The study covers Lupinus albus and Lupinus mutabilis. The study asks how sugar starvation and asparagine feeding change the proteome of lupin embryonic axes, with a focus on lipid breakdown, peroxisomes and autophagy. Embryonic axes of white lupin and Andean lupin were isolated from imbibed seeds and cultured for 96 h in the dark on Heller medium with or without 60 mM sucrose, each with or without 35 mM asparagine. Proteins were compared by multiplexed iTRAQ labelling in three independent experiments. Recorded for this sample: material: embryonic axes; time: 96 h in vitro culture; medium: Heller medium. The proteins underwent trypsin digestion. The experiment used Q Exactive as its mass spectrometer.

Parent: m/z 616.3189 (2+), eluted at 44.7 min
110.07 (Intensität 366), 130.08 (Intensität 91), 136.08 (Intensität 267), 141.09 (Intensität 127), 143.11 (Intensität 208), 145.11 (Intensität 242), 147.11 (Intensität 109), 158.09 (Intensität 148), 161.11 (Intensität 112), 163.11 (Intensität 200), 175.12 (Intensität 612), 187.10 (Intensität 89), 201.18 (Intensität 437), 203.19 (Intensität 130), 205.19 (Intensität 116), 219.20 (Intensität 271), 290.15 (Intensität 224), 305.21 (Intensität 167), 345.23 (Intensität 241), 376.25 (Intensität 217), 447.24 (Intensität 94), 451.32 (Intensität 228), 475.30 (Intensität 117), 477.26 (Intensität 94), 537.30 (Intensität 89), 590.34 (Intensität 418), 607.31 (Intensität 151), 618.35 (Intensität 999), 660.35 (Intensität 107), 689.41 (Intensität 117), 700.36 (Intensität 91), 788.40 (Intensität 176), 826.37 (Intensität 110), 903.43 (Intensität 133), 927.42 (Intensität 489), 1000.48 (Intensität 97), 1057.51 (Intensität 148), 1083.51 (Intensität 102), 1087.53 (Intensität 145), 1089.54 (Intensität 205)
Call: (+304.21)-TMYLEDR, probability 98%
Calculated mass: 1230.6221 Da
Bonds covered: 5 of 6
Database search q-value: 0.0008
Precursor neutral mass: 1230.623 Da
Order not shown by the fragments: L4-E5
Labelled peaks:
- imm Y, 136.08
- y1-NH3, 158.09
- y1, 175.12
- y2, 290.15
- cleaved tag, 305.21
- b2, 537.30
- prec-H2O²⁺, 607.31
- b3, 700.36
- y6, 826.37
- b6, 1057.51
Probably co-isolated: (+304.21)-AVDVTGPDGANVQGSR (3+, m/z 616.32): b3 590.34, b4 689.41, y8 788.40, y9 903.43, y10 1000.48